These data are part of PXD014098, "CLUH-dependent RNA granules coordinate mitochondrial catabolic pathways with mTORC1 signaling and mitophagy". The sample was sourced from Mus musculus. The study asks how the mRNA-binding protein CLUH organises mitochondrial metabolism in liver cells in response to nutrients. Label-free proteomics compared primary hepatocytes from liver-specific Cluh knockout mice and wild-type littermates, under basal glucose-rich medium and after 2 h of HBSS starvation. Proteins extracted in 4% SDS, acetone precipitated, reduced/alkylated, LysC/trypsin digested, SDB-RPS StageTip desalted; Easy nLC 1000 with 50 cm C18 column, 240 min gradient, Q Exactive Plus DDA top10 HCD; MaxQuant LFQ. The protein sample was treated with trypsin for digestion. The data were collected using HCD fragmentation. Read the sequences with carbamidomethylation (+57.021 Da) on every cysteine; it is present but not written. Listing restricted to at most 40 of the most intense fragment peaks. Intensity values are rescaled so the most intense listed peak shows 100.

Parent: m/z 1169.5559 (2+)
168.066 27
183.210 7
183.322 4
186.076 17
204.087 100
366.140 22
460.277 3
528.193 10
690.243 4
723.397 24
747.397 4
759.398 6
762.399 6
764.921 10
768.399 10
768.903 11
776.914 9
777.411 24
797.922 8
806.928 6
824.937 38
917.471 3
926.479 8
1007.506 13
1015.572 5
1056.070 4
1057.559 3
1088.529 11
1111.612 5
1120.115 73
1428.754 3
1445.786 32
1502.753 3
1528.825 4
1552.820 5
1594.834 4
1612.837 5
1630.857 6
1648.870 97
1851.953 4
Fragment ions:
460.277,y4
1015.572,y9
1057.559,b10
168.066,ox HexNAc-2H2O
186.076,ox HexNAc-H2O
204.087,ox HexNAc
366.140,ox HexHexNAc
528.193,ox Hex2HexNAc
723.397,Y0++
824.937,Y1++
926.479,Y2++
1007.506,Y3++
1088.529,Y4++
1445.786,Y0
1648.870,Y1
1851.953,Y2
First choice: N(HexNAc2Hex3)STKEEILAALEK
Confidence in the match: probable, 90%
Modifications: an N-glycan of composition HexNAc2Hex3 on N1
Monoisotopic mass: 2337.0945 Da
Precursor mass error: +1.2 ppm
Organism: Mus musculus
Neutral mass: 2337.097 Da
Residues the ladder does not order: N1-K4, E5-A9, L11-K13